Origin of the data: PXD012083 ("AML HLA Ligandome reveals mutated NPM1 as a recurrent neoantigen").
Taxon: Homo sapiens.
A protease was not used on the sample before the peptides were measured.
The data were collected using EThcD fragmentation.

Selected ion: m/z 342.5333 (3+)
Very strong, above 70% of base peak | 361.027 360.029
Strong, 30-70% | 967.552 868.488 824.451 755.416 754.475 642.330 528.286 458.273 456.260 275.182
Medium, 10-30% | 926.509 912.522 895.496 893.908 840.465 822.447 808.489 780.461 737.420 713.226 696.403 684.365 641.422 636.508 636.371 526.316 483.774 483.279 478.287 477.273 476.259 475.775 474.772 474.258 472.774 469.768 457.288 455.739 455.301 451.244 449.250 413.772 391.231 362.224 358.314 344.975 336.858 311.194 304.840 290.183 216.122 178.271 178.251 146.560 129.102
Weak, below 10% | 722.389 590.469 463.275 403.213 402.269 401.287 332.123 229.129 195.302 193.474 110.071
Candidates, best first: {"KGSTHNLRL": "confident, 99%"}
Modifications: none | Theoretical neutral mass: 1024.5778 Da | Precursor mass error: +0.3 ppm | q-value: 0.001 | Organism: Homo sapiens | Neutral mass: 1024.578 Da
Interpreted peaks:
- immonium H, 110.071
- c3, 290.183
- precursor-NH3+++, 336.858
- c4, 391.231
- y3, 401.287
- y8++, 449.250
- c8++, 456.260
- c5, 528.286
- z5, 636.371
- c6, 642.330
- z6, 737.420
- c7, 755.416
- y7-H2O, 822.447
- z7, 824.451
- y7, 840.465